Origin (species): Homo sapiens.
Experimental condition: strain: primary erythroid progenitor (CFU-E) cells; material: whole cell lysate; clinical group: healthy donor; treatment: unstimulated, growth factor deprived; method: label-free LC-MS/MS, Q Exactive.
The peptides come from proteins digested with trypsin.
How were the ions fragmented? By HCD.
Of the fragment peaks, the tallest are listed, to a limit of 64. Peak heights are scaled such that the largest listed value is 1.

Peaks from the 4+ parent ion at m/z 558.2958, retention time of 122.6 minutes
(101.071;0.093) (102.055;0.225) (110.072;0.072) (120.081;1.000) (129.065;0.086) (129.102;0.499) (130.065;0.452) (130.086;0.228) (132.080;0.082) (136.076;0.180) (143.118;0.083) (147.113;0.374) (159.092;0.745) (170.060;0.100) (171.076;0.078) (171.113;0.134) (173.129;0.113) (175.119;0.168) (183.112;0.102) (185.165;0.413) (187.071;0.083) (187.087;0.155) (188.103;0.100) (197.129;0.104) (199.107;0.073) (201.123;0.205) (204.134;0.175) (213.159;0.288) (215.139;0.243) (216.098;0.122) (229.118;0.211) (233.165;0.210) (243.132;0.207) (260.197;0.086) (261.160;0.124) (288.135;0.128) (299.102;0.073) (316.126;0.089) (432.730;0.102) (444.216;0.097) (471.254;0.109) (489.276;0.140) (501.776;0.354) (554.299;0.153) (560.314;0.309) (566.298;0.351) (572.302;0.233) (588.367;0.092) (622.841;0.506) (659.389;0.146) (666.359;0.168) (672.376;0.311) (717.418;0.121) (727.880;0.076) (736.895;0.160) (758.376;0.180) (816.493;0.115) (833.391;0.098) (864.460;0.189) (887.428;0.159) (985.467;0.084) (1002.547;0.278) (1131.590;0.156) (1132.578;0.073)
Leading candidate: NKEVTWEVLEGEVEKEALK - 0.99
Modifications: none
Molecular formula: C99H160N24O34
Monoisotopic mass: 2229.1529 Da
Precursor error: +0.5 ppm
Explained intensity: 43%
Neutral mass: 2229.154 Da
Peak annotations: 147.11: y(1)+ | 260.20: y(2)+ | 588.37: y(5)+ | 717.42: y(6)+ | 1002.55: y(9)+ | 501.78: y(9)++ | 1131.59: y(10)+ | 566.30: y(10)++ | 622.84: y(11)++ | 672.38: y(12)++ | 736.90: y(13)++ | 471.25: b(4)+ | 572.30: b(5)+ | 758.38: b(6)+ | 887.43: b(7)+ | 444.22: b(7)++ | 129.10: y(1)-H2O+ | 130.09: y(1)-NH3+ | 554.30: b(5)-H2O+ | 102.06: Imm-E | 159.09: Imm-W